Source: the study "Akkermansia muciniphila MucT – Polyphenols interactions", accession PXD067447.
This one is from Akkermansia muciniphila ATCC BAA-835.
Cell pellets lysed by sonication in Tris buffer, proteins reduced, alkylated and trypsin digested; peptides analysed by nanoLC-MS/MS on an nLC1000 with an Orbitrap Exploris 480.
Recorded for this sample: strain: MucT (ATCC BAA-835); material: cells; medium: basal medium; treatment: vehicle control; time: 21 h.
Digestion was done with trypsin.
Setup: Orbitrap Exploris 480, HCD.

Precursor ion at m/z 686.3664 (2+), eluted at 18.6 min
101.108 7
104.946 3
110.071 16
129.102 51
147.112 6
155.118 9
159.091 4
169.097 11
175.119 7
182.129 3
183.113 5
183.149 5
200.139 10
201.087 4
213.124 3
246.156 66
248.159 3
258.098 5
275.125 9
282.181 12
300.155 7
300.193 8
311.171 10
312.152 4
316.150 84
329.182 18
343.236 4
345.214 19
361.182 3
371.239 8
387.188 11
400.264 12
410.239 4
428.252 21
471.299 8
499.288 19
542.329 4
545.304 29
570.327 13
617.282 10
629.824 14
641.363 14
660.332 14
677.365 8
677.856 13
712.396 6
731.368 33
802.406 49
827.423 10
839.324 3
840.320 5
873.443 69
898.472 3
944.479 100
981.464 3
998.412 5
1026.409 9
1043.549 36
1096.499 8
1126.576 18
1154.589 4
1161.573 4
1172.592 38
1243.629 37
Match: KAEVAAAADALDAR
Confidence: very high, 99%
Not ruled out: none
Precursor error: +2.1 ppm
Protein: Ribonuclease 3 (rnc, B2UPF8)
Location: 211-224
Matched peaks:
  101.108 a1
  175.119 y1
  182.129 b2-H2O
  183.113 b2-NH3
  200.139 b2
  201.087 int AE
  246.156 y2
  300.155 int AEV
  311.171 b3-H2O
  312.152 b3-NH3
  329.182 b3
  361.182 y3
  410.239 b4-H2O
  428.252 b4
  499.288 b5
  542.329 a6
  545.304 y5
  570.327 b6
  641.363 b7
  660.332 y6
  677.365 precursor-H2O++
  677.856 precursor-NH3++
  712.396 b8
  731.368 y7
  802.406 y8
  827.423 b9
  873.443 y9
  898.472 b10
  944.479 y10
  1043.549 y11
  1126.576 b12
  1154.589 y12-H2O
  1172.592 y12
  1243.629 y13